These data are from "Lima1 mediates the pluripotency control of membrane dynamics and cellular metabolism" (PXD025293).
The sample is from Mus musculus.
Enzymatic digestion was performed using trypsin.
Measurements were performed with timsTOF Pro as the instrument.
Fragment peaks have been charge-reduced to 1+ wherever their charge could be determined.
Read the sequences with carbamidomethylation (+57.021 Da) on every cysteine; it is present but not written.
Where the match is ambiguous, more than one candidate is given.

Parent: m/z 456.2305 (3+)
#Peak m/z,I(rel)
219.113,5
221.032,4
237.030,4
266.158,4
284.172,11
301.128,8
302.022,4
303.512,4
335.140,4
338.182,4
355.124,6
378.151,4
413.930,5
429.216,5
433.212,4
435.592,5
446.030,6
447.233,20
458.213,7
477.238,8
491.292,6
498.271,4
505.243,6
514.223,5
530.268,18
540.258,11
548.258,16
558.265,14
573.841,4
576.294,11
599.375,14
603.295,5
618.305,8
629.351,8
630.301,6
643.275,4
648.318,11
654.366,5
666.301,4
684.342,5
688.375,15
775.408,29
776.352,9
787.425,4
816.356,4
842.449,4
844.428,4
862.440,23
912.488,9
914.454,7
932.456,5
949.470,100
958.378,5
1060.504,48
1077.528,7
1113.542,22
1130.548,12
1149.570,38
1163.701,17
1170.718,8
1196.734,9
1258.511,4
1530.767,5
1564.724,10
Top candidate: AFAQSSSLQYHK [near certain, 99%]
Theoretical neutral mass: 1365.6677 Da
Mass error: +1.4 ppm
Intensity explained: 49%
Backbone bonds with an ion: 9 of 11
Species: Mus musculus
Precursor neutral mass: 1365.670 Da
Residues the ladder does not order: L8-Q9, H11-K12
Fragment annotation:
y8: 949.470
y9-NH3: 1060.504
y6: 775.408
y7: 862.440
y3: 447.233
y9-H2O++: 530.268
y5: 688.375
y4-NH3: 558.265
y10-H2O: 1130.548
y2: 284.172
y11++: 648.318
int YH: 301.128
y9: 1077.528
b5: 505.243
b2: 219.113
y2-H2O: 266.158
y7-H2O: 844.428